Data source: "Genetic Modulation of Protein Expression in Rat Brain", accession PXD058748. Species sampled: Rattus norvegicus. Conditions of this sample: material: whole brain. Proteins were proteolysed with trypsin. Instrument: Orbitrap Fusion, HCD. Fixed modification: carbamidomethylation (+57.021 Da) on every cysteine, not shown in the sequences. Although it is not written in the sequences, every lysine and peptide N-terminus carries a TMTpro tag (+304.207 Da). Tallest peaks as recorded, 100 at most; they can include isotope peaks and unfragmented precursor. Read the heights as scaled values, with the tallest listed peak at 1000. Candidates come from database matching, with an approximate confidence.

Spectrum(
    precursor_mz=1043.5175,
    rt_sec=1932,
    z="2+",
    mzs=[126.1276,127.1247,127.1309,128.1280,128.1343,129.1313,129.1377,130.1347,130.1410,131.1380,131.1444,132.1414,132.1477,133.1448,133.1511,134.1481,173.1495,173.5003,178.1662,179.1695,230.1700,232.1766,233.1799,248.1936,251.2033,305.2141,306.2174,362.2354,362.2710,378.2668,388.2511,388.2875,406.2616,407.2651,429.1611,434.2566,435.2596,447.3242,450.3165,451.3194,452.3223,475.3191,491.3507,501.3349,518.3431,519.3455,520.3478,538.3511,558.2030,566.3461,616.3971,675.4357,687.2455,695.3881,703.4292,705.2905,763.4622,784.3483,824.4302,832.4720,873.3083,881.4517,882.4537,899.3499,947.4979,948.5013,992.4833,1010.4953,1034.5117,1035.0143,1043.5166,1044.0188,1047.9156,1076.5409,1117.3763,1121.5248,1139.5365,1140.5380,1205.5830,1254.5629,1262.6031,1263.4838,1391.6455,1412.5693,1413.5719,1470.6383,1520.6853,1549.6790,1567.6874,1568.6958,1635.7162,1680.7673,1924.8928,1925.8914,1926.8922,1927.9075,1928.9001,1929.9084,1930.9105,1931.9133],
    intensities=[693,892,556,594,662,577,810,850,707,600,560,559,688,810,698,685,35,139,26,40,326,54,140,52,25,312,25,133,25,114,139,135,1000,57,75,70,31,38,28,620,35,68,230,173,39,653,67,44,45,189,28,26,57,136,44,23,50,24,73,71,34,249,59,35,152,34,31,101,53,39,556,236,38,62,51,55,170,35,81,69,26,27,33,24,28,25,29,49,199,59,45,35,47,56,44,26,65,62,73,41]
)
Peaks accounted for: 451.3194 -> y1; 566.3461 -> y2; 695.3881 -> y3; 824.4302 -> y4; 881.4517 -> y5; 1010.4953 -> y6; 1139.5365 -> y7; 1254.5629 -> y8; 1470.6383 -> y10; 1567.6874 -> y11; 784.3483 -> y11^2+; 1680.7673 -> y12; 406.2616 -> b1; 519.3455 -> b2; 616.3971 -> b3; 703.4292 -> b4; 832.4720 -> b5; 947.4979 -> b6; 1076.5409 -> b7; 1205.5830 -> b8; 1262.6031 -> b9; 1391.6455 -> b10; 1520.6853 -> b11; 1635.7162 -> b12; 992.4833 -> y6-18; 1121.5248 -> y7-18; 1549.6790 -> y11-18; 501.3349 -> b2-18; 378.2668 -> a1; 491.3507 -> a2; 675.4357 -> a4; 1034.5117 -> prec-18^2+; 1043.5166 -> prec^2+; 429.1611 -> int PSED; 558.2030 -> int PSEDE; 687.2455 -> int PSEDEE; 305.2141 -> cleaved tag; 126.1276 -> tag reporter; 127.1247 -> tag reporter; 127.1309 -> tag reporter; 128.1280 -> tag reporter; 128.1343 -> tag reporter; 129.1313 -> tag reporter; 129.1377 -> tag reporter; 130.1347 -> tag reporter; 130.1410 -> tag reporter; 131.1380 -> tag reporter; 131.1444 -> tag reporter; 132.1414 -> tag reporter; 132.1477 -> tag reporter; 133.1448 -> tag reporter; 133.1511 -> tag reporter; 134.1481 -> tag reporter; 306.2174 -> cleaved tag M+1; 407.2651 -> b1 M+1; 452.3223 -> y1 M+1; 520.3478 -> b2 M+1; 882.4537 -> y5 M+1; 948.5013 -> b6 M+1; 1035.0143 -> prec-18^2+ M+1; 1044.0188 -> prec^2+ M+1; 1140.5380 -> y7 M+1; 1568.6958 -> y11 M+1
Leading candidate: TLPSEDEEGEEDK - confident, 99%
Modified residues: only the fixed ones | Mass error: -2.0 ppm | Matched intensity: 88% | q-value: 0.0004